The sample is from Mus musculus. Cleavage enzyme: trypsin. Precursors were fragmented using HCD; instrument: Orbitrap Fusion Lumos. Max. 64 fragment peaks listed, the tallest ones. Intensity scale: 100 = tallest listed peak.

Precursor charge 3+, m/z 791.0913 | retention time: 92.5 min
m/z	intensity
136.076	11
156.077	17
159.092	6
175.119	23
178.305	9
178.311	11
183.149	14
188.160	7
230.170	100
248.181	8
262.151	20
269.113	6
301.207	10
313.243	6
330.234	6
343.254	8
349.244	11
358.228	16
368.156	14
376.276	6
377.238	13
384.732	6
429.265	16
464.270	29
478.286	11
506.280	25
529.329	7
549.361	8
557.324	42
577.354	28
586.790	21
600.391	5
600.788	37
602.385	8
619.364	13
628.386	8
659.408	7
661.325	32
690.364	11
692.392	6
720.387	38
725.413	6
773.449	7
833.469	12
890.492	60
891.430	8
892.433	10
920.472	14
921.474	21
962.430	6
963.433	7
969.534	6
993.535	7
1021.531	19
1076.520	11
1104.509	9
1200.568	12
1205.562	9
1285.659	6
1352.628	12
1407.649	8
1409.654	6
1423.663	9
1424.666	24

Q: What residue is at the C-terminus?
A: It is histidine (H).

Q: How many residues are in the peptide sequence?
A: 17 amino acid residues.

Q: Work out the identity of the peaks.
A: {"y1 +H": 156.08, "y3 +PD": 368.16, "y4 +K(tmt)": 725.41, "y6 +PF": 969.53, "b1 +(tmt)-Q": 358.23, "b2 +A": 429.27, "b3 +Q": 557.32, "b4 +Y": 720.39, "b5 +L": 833.47, "b6 +G": 890.49, "b7 +M": 1021.53, "a1": 330.23, "a3": 529.33, "a4": 692.39, "a7": 993.54, "int(PFK(tmt))": 602.39, "int(GPFK(tmt))": 659.41, "imm(Y)": 136.08, "tag ion": 230.17}

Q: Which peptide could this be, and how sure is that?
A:
  (tmt)-QAQYLGMPINGPFK(tmt)PDH (confidence 99%)

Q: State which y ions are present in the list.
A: y1, y3, y4 and y6.

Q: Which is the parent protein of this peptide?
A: Adenosylhomocysteinase (Ahcy, P50247), residues 413 to 429 (not unique: other genes encoding it, 2).

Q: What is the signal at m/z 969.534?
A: The peak at m/z 969.534 is y6: the last 6 residues (PFKPDH), charge 1+.

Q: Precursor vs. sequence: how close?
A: Taking 791.0926 as the calculated m/z, the error equals -1.7 ppm.